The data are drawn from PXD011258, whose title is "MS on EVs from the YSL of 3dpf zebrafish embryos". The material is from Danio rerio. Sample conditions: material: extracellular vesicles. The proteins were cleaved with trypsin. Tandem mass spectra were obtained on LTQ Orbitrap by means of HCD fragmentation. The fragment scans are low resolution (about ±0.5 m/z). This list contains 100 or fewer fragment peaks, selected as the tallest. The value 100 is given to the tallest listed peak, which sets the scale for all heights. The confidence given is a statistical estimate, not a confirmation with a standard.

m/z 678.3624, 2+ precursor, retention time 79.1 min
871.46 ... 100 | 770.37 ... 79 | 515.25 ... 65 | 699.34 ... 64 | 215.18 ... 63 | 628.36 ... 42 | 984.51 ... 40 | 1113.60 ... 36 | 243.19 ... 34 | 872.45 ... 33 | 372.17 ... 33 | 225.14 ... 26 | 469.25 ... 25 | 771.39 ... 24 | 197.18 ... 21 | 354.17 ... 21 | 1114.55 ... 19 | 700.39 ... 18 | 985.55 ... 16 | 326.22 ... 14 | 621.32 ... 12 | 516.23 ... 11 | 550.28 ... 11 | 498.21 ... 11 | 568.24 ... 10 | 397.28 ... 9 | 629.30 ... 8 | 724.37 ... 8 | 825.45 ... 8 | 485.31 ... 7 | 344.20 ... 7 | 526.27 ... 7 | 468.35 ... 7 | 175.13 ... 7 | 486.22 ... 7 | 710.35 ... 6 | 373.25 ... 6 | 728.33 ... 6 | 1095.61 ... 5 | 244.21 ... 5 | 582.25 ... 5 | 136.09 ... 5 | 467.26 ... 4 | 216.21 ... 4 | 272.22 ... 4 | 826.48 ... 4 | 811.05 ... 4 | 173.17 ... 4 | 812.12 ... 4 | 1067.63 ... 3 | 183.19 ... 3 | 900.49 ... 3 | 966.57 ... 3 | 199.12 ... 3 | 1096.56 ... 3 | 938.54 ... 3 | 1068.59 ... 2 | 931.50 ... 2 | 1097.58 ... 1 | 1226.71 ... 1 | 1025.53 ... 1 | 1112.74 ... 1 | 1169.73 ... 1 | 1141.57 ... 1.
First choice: EIELTAALPS(fo)QR, very likely
Modified residues: formylation on S10; Molecular formula: C58H98N16O21; Share of listed intensity explained: 81%; Bonds covered: 10 of 11; Precursor neutral mass: 1354.710 Da
Interpreted peaks: 175.13 -> y1; 515.25 -> y4; 628.36 -> y5; 699.34 -> y6; 770.37 -> y7; 871.46 -> y8; 984.51 -> y9; 1113.60 -> y10; 1226.71 -> y11; 243.19 -> b2; 372.17 -> b3; 485.31 -> b4; 728.33 -> b7; 938.54 -> b9; 498.21 -> y4-NH3; 966.57 -> y9-H2O; 1095.61 -> y10-H2O; 225.14 -> b2-H2O; 354.17 -> b3-H2O; 467.26 -> b4-H2O; 568.24 -> b5-H2O; 710.35 -> b7-H2O; 215.18 -> a2; 344.20 -> a3; 373.25 -> b3+i; 516.23 -> y4+i; 629.30 -> y5+i; 700.39 -> y6+i; 771.39 -> y7+i; 872.45 -> y8+i; 985.55 -> y9+i; 1114.55 -> y10+i